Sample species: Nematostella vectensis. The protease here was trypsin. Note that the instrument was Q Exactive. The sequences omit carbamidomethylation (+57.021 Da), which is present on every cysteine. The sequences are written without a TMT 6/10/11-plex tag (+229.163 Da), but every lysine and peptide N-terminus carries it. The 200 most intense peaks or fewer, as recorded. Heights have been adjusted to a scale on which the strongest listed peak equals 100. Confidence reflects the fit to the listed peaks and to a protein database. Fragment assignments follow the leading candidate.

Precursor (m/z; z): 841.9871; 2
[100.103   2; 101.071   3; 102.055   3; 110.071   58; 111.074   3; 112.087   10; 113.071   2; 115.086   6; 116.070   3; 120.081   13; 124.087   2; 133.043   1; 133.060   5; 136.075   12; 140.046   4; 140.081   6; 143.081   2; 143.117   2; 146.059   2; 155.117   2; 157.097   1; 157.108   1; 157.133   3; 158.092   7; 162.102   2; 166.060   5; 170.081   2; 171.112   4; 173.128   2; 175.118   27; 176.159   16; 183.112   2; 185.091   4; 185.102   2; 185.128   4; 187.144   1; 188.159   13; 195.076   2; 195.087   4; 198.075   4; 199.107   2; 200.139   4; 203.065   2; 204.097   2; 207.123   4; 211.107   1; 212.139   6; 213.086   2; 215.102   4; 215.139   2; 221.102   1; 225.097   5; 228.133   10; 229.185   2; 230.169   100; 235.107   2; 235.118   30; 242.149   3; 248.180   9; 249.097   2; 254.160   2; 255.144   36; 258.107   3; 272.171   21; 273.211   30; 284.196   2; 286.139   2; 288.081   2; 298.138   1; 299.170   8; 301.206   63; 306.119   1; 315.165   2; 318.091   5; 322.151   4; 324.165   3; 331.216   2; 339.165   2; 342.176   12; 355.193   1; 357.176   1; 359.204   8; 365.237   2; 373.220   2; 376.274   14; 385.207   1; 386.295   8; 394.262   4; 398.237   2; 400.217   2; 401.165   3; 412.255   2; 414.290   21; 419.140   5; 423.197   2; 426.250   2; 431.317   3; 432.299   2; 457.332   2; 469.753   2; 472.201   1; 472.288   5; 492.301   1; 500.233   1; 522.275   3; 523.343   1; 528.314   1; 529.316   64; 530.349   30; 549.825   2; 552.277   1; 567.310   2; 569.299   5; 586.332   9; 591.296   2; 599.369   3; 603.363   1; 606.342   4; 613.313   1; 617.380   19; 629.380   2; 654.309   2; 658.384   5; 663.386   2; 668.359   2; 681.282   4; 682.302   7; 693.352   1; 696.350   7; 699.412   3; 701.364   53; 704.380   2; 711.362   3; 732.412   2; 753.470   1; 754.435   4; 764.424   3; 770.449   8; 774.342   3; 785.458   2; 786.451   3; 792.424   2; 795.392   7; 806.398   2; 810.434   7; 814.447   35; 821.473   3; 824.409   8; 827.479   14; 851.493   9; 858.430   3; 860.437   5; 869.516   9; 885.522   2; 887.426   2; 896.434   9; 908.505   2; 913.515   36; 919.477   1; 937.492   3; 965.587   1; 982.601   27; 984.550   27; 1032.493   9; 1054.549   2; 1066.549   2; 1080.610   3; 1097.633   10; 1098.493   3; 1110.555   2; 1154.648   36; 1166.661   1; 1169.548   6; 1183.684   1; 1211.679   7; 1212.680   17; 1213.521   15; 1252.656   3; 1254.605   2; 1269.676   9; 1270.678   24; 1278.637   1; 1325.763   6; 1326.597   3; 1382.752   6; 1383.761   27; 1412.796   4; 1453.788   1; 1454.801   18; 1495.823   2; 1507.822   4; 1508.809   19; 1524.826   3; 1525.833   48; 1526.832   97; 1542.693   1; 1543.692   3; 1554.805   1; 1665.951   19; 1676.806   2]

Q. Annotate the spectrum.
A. 175.118 y1, 272.171 y2, 359.204 y3, 472.288 y4, 699.412 y6, 770.449 y7, 869.516 y8, 982.601 y9, 1154.648 y11, 1269.676 y12, 1382.752 y13, 301.206 b1, 414.290 b2, 529.316 b3, 586.332 b4, 701.364 b5, 814.447 b6, 913.515 b7, 984.550 b8, 1097.633 b9, 1211.679 b10, 157.108 y1-H2O, 158.092 y1-NH3, 254.160 y2-H2O, 255.144 y2-NH3, 342.176 y3-NH3, 569.299 y5-NH3, 1080.610 y10-NH3, 1252.656 y12-NH3, 273.211 a1, 386.295 a2, 786.451 a6, 885.522 a7, 1183.684 a10, 143.117 int(VA-CO), 157.097 int(SP-CO), 157.133 int(AL-CO), 171.112 int(VA), 185.091 int(SP), 185.128 int(AL), 200.139 int(LN-CO), 228.133 int(LN), 284.196 int(IVA), 286.139 int(LDG), 288.081 int(DGD), 299.170 int(ALN), 315.165 int(NIS), 385.207 int(GDIV), 398.237 int(VALN), 401.165 int(LDGD), 412.255 int(ALNI), 112.087 Imm-R-NH3, 230.169 tag ion

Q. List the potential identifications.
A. ALDGDIVALNISPR - very strong

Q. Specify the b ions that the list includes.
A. b1, b2, b3, b4, b5, b6, b7, b8, b9 and b10.

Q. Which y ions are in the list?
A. y1, y2, y3, y4, y6, y7, y8, y9, y11, y12 and y13.

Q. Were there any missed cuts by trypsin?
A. Count: 0.

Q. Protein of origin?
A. RNB domain-containing protein (NEMVEDRAFT_v1g21213, A7S1B6), residues 80 to 93.